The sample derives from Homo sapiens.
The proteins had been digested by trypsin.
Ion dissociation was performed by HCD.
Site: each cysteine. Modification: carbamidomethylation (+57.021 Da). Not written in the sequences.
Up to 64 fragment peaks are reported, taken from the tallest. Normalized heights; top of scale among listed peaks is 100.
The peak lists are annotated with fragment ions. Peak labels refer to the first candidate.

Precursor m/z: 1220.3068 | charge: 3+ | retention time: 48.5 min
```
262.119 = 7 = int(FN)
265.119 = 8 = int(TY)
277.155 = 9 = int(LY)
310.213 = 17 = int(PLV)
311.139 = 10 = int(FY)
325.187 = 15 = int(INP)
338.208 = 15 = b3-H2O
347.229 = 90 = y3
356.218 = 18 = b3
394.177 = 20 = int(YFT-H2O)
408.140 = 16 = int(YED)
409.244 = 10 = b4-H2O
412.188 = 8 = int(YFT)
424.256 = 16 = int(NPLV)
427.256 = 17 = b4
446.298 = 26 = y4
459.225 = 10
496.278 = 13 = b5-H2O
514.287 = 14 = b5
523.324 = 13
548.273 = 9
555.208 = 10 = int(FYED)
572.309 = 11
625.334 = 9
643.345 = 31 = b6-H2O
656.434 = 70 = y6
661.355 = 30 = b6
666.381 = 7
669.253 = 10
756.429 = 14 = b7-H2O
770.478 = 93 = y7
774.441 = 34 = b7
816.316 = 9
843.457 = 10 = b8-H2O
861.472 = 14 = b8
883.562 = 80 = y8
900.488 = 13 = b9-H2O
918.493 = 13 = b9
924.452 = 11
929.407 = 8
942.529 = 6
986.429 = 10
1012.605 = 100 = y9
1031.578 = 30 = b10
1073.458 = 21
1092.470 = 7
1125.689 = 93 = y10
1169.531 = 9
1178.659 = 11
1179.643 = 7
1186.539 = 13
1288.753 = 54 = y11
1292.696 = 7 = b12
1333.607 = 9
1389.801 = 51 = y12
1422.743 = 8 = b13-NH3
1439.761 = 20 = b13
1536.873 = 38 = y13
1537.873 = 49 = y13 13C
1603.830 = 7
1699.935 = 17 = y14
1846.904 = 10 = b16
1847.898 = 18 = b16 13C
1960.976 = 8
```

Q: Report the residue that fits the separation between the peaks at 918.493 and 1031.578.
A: With a residue mass of 113.084, leucine or isoleucine (L/I) matches the gap of 113.085.

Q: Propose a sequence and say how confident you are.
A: EILASFISGLFNFYEDLYFTYLEINPLVVTK
Assignment confidence: secure

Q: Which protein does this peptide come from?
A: ATP-citrate synthase (ACLY, P53396), residues 179 to 209.

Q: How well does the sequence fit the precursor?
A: The m/z should be 1220.3039 in theory, so the error is +2.4 ppm.

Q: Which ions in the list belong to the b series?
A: b3, b4, b5, b6, b7, b8, b9, b10, b12, b13 and b16.